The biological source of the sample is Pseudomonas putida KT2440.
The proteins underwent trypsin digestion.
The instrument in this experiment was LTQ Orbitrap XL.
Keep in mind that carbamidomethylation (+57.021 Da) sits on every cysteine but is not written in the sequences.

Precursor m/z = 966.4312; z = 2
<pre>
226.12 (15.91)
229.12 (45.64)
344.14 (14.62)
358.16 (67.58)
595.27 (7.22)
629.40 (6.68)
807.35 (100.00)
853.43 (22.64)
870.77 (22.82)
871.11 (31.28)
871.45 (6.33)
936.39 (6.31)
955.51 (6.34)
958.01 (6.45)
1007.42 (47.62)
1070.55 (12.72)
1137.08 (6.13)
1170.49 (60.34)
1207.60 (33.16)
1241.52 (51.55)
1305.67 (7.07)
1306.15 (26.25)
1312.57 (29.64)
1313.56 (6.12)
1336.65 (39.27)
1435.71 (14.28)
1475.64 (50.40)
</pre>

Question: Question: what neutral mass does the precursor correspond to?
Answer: Mass (neutral) 1930.848 Da, computed as (m/z − 1.00728) × 2.

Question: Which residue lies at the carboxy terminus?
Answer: The residue is lysine (K).

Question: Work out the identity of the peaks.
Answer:
595.27: y5
807.35: y7
936.39: y8
1007.42: y9
1170.49: y10
1241.52: y11
1312.57: y12
1475.64: y13
229.12: b2
358.16: b3
344.14: internal DEV

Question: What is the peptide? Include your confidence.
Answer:
* LDEVYAAYAEPDADFDK, probability 99%

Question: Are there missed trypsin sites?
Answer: Missed cleavages: none.

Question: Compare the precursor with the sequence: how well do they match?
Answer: Calculated m/z: 966.4309; error: +0.3 ppm.